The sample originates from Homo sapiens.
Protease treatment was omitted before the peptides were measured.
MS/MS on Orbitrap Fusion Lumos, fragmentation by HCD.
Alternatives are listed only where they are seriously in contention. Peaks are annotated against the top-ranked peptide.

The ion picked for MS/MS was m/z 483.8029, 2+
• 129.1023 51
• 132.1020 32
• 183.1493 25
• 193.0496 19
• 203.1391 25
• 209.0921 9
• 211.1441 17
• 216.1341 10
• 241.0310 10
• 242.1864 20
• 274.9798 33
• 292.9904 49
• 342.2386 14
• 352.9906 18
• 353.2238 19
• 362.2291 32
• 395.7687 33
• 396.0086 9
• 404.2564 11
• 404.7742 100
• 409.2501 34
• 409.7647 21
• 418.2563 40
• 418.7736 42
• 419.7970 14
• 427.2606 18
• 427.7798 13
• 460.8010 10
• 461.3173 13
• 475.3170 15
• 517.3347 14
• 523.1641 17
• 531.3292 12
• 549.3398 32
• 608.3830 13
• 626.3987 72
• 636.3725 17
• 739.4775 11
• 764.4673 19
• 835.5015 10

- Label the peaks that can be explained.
  132.1020,y1 +L
203.1391,y2 +A
517.3347,y5 +VSK
209.0921,b2 +(-17.03)-QP
549.3398,b5 +LKV
636.3725,b6 +S
764.4673,b7 +K
835.5015,b8 +A
418.2563,b8^2
531.3292,b5-18
409.2501,b8-18^2

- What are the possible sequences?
  1. (-17.03)-QPLKVSKAL | very high, 99%

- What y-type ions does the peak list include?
  y1, y2 and y5.

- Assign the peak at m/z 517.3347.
  m/z 517.3347 is due to y5, that is, the last 5 residues (VSKAL), charge 1+.

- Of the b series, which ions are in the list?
  b2, b5, b6, b7 and b8.

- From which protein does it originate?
  Alpha-1-antiproteinase (SERPINA1, P34955, Bos taurus), residues 347 to 355.